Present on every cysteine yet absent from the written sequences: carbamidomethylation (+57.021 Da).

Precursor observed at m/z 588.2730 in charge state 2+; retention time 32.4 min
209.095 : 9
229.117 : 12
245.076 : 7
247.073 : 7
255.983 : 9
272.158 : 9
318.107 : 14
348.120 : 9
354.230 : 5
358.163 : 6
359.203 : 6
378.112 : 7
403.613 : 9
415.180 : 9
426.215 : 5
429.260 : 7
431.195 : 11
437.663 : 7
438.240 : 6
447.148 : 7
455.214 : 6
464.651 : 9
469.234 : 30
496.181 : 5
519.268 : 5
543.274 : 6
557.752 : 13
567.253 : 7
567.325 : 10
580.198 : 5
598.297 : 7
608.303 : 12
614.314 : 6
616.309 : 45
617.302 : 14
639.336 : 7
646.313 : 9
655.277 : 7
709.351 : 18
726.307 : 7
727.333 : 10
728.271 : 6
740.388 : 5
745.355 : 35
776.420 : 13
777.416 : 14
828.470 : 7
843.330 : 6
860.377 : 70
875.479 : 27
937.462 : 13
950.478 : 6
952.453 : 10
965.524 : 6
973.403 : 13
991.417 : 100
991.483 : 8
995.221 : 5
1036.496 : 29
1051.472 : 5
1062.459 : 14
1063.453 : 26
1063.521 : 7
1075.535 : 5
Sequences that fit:
  LAMDEPDWAK - very strong, 99%
Mods: none | Precursor error: -1.2 ppm | Matched intensity: 36% | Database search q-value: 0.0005 | Protein's organism: Caulobacter vibrioides | Observed mass: 1174.531 Da | Specificity: one end was not made by the enzyme | Residues the ladder does not order: P6-K10
Peak annotations:
* 431.20 = b4+
* 598.30 = y5-H2O+
* 616.31 = y5+
* 727.33 = y6-H2O+
* 745.36 = y6+
* 860.38 = y7+
* 973.40 = y8-H2O+
* 991.42 = y8+
* 1062.46 = y9+

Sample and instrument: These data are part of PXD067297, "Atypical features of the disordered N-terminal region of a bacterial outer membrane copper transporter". Material from Caulobacter vibrioides NA1000 was analysed. Experimental condition: strain: NA1000; medium: PYE. Protease: trypsin. Measurements were performed with timsTOF Pro as the instrument.